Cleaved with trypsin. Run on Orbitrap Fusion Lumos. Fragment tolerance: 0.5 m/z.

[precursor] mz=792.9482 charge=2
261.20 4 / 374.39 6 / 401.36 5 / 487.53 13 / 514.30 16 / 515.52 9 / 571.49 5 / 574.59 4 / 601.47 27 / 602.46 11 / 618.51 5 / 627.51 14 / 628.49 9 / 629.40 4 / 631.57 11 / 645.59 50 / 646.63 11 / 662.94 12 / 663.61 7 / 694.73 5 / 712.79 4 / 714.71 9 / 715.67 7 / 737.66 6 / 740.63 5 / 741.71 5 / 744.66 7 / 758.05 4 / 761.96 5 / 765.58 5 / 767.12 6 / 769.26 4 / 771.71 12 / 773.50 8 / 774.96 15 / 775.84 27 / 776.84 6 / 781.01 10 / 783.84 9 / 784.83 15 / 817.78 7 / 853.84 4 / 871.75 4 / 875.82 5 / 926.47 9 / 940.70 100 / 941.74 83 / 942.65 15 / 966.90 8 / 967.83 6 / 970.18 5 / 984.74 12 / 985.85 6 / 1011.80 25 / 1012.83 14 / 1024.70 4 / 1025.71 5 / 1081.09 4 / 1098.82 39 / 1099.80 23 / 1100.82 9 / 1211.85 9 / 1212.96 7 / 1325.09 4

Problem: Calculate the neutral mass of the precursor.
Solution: 1583.882 Da, obtained as 2 × (m/z − 1.00728).

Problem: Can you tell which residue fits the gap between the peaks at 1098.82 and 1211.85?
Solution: Gap of 113.03 observed, consistent with residue mass 113.08 for leucine or isoleucine (L/I).

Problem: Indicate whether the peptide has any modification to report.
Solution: No, none to report.

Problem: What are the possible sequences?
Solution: LFLLSAPEIPDIEK
Conf.: 0.99
Lower-ranked matches: nothing close

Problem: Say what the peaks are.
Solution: y(8) (940.70), b(6) (645.59), y(10) (1098.82), y(5) (601.47), y(9) (1011.80), y(10) M+1 (1099.80), b(6)-H2O (627.51), y(9) M+1 (1012.83), b(4) (487.53), b(9) (984.74), y(12)++ (662.94), b(6) M+1 (646.63), y(5) M+1 (602.46), y(6) (714.71), y(11) (1211.85), y(11) M+1 (1212.96), b(9) M+1 (985.85), b(3) (374.39), b(8) (871.75), b(5) (574.59), b(2) (261.20)

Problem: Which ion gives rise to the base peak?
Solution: m/z 940.70: y(8), the last 8 residues (PEIPDIEK), charge 1+.

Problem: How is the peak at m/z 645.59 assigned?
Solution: The peak at m/z 645.59 is b(6): the first 6 residues (LFLLSA), charge 1+.

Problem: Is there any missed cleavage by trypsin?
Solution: None present.